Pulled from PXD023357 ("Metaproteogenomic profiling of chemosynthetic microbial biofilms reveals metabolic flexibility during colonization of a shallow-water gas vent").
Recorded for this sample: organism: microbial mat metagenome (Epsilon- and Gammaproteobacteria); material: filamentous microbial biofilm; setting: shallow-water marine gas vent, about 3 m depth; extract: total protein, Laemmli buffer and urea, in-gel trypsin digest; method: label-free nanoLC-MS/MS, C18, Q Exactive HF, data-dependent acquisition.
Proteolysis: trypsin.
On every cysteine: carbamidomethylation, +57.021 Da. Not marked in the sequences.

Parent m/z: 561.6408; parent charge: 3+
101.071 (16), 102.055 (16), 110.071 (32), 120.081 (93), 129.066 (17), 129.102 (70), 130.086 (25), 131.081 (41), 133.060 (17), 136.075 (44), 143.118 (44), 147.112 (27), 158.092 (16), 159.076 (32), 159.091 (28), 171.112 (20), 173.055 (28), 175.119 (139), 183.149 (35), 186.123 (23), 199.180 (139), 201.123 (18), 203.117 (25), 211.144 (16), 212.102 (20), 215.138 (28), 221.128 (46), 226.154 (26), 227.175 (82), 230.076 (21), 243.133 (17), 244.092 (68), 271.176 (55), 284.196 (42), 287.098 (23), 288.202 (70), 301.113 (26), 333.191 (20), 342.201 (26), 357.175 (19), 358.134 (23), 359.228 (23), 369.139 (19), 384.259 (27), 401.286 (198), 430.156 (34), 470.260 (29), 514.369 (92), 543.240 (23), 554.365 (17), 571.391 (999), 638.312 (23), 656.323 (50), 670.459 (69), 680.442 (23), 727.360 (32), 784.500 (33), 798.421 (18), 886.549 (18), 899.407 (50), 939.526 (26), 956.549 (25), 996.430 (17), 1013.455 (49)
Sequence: LLDQGEAGDNVGILLR (more likely than not) / LLDQGEAGDNVGLLLR (less likely)
The I/L forms fit the peaks equally well.
Peak annotations for the first candidate: 571.391 (y5) | 401.286 (y3) | 175.119 (y1) | 199.180 (a2) | 514.369 (y4) | 227.175 (b2) | 288.202 (y2) | 670.459 (y6) | 244.092 (int DQ) | 271.176 (y2-NH3) | 899.407 (b9) | 656.323 (b6) | 1013.455 (b10) | 143.118 (int GI-CO) | 284.196 (int GIL) | 430.156 (int DQGE) | 784.500 (y7) | 727.360 (b7) | 470.260 (b4) | 173.055 (int GD) | 384.259 (y3-NH3) | 301.113 (int DQG) | 342.201 (b3) | 939.526 (y9-NH3) | 956.549 (y9) | 358.134 (int AGDN) | 638.312 (b6-H2O) | 287.098 (int GDN) | 230.076 (int DN) | 171.112 (int GI) | 357.175 (int LDQ) | 554.365 (y5-NH3) | 996.430 (b10-NH3) | 129.066 (int AG) | 101.071 (immonium Q) | 102.055 (immonium E) | 158.092 (y1-NH3)